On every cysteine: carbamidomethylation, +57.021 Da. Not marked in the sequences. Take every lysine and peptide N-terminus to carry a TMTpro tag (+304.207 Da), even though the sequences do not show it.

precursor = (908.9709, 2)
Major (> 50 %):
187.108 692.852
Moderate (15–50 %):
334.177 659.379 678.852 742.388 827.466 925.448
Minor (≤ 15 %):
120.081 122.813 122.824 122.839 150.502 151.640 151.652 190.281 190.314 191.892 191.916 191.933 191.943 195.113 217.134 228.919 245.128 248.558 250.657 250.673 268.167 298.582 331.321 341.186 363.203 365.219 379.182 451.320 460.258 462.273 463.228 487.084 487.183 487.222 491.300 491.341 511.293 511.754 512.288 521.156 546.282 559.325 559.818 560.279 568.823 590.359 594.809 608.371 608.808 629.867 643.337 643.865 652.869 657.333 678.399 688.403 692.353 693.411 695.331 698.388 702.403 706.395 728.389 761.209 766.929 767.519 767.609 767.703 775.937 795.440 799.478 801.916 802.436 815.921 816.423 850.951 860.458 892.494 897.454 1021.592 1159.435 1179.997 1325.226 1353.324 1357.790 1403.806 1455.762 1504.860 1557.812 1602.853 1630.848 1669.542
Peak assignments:
- 187.108: y2 +PA
- 334.177: y3 +F
- 698.388: y7
- 795.440: y8 +P
- 892.494: y9 +P
- 590.359: b2 +ER
- 925.448: b5 +S(+79.97)PA
- 560.279: b7²⁺ +PP
- 608.808: b8²⁺ +P
- 657.333: b9²⁺ +P
- 692.852: b10²⁺ +A
- 742.388: b11²⁺ +V
- 815.921: b12²⁺ +F
- 659.379: b3-H3PO4
- 827.466: b5-H3PO4
- 511.293: b7-H3PO4²⁺
- 559.818: b8-H3PO4²⁺
- 643.865: b10-H3PO4²⁺
- 766.929: b12-H3PO4²⁺
- 897.454: a5
- 195.113: int. PP
- 217.134: int. FP-CO
- 245.128: int. FP
- 268.167: int. PAV
- 363.203: int. PAPP
- 365.219: int. PPAV
- 460.258: int. PAPPP
- 462.273: int. PPPAV
- 512.288: int. PPAVF
- 559.325: int. PPPPAV
- 120.081: F immonium
- 816.423: b12²⁺ iso1
Candidate peptides:
  ERS(+79.97)PAPPPPAVFPA - high
Modifications: phosphorylation on S3; Chemical formula: C75[13C]7H127N18[15N]2O24P; Matched intensity: 54%; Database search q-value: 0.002; Source protein: Myocyte-specific enhancer factor 2D (Mef2d, Q63943); Measured neutral mass: 1815.927 Da; Specificity: one end was not made by the enzyme; Stretches of unproven order: E1-R2, S3-A5, P13-A14

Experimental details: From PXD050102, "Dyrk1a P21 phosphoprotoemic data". This one is from Mus musculus. Cleaved with trypsin. Setup: Orbitrap Fusion, HCD.